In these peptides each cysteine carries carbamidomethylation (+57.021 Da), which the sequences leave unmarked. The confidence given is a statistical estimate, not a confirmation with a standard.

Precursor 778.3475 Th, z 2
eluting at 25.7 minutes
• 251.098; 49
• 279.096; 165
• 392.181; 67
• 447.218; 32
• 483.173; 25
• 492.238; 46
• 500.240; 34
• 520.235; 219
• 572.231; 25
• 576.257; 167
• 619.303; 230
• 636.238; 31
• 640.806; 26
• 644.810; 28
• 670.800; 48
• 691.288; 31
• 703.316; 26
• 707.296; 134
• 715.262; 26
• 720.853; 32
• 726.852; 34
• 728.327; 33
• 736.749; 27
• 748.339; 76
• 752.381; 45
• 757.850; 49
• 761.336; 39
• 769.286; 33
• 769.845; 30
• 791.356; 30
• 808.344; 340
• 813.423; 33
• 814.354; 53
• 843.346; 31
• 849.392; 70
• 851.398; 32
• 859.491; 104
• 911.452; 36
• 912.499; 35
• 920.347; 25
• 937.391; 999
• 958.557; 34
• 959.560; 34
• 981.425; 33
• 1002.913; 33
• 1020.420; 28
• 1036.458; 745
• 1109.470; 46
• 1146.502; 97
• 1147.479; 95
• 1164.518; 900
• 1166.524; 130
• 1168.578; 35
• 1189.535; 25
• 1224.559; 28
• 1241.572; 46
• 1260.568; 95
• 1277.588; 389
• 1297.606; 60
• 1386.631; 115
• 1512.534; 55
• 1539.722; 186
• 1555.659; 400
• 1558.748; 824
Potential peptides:
  DYIQVETMEGENK (high)
Mods: none; Formula: C65H102N16O26S; Calculated monoisotopic mass: 1554.6872 Da; Cleavages seen: 8 of 12; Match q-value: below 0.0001; From protein: ubiquitinyl hydrolase 1 (PDIGIT_LOCUS2597, A0A9W4U475); Observed mass: 1554.680 Da; Order taken from the database: D1-Y2, G10-K13
Explained peaks:
447.218,y4
576.257,y5
707.296,y6
808.344,y7
937.391,y8
1036.458,y9
1164.518,y10
1277.588,y11
279.096,b2
392.181,b3
520.235,b4
619.303,b5
748.339,b6
849.392,b7
1109.470,b9
920.347,y8-NH3
1146.502,y10-H2O
1147.479,y10-NH3
1260.568,y11-NH3
251.098,a2
492.238,a4
769.845,p-NH3^2

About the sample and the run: The sample is from Periconia digitata. Experimental condition: strain: Y3 (CNCM I-4278); material: mycelium. The proteins underwent trypsin digestion. The measurements were made on timsTOF Pro.